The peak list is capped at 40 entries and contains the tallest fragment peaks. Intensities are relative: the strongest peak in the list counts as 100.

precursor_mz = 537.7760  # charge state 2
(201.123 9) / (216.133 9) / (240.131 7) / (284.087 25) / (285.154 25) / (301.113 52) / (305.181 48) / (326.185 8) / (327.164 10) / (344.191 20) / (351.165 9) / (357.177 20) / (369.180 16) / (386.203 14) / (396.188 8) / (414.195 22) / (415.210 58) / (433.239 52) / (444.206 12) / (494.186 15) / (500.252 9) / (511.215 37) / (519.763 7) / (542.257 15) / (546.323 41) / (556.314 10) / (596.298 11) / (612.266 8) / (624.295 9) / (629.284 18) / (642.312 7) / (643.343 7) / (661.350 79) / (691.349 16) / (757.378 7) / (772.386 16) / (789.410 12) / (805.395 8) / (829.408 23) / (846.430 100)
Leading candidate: EVGQDIQSKA (0.99)
Elemental formula: C44H75N13O18
Backbone bonds with an ion: 6 of 9
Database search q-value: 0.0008
Measured neutral mass: 1073.537 Da
Peptide ends: one end was not made by the enzyme
Order not fixed by the main ion series: E1-V2, S8-A10
Peak assignments:
y8: 846.430
y6: 661.350
y8-NH3++: 415.210
internal-GQD: 301.113
y4: 433.239
y3: 305.181
y5: 546.323
b5-H2O: 511.215
internal-VGQ: 285.154
y8-NH3: 829.408
b4: 414.195
internal-QSK: 344.191
internal-QDI: 357.177
y7-NH3: 772.386
y7-H2O++: 386.203
internal-DIQS: 444.206
y7: 789.410
internal-SK: 216.133
b6-H2O: 624.295
a2: 201.123
b4-H2O: 396.188
y6-H2O: 643.343
b6: 642.312

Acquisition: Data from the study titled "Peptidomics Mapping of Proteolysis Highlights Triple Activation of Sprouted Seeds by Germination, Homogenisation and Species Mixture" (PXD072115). Instrument | timsTOF Pro.